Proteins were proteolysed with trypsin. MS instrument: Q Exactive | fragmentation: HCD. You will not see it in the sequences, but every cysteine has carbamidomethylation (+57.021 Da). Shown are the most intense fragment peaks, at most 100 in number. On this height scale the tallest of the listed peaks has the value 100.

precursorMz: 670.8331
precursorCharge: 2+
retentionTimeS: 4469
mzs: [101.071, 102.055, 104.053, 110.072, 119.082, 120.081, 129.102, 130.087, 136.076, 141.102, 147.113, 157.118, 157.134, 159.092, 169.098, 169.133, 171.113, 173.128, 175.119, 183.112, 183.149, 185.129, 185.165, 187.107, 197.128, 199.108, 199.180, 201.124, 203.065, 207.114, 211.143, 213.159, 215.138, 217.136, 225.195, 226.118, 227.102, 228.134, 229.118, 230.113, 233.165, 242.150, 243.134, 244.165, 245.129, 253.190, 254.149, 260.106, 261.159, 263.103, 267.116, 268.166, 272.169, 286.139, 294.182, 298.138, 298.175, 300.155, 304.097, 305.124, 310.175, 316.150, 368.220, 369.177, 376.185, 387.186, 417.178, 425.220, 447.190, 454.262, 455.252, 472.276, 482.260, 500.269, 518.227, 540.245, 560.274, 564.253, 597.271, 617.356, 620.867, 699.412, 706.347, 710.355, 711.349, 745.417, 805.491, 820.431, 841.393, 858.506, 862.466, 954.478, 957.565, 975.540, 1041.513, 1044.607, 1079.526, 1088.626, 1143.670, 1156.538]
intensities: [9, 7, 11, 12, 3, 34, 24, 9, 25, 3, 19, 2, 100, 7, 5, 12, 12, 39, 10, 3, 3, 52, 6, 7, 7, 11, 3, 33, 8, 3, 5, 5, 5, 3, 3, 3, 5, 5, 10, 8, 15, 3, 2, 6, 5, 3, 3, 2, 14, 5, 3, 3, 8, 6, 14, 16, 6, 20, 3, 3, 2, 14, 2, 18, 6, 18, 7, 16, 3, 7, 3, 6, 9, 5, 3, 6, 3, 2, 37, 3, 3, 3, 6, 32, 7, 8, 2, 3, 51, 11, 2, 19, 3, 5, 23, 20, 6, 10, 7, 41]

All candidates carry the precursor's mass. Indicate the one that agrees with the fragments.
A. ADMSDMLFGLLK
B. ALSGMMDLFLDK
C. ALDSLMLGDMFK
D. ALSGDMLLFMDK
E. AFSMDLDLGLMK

Option C. In terms of matched b and y ions, the counts are 1 for A, 4 for B, 14 for C, 5 for D and 1 for E.

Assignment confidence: 0.99
Ions assigned: 157.134: a2, 185.129: b2, 841.393: y7, 1156.538: y10, 173.128: internal-SL-CO, 597.271: y5, 120.081: immonium F, 201.124: internal-SL, 710.355: y6, 129.102: y1-H2O, 1041.513: y9, 300.155: b3, 147.113: y1, 954.478: y8, 387.186: b4, 369.177: b4-H2O, 425.220: y3, 298.138: internal-LDS-H2O, 316.150: internal-LDS, 294.182: y2, 171.113: internal-LG, 104.053: immonium M, 229.118: internal-LD, 130.087: y1-NH3, 482.260: b5-H2O, 203.065: internal-DS, 417.178: internal-MLGD, 540.245: y4, 286.139: internal-LGD, 472.276: a5, 245.129: internal-LM, 500.269: b5, 304.097: internal-GDM, 217.136: internal-LM-CO, 183.112: internal-SL-H2O, 447.190: internal-DSLM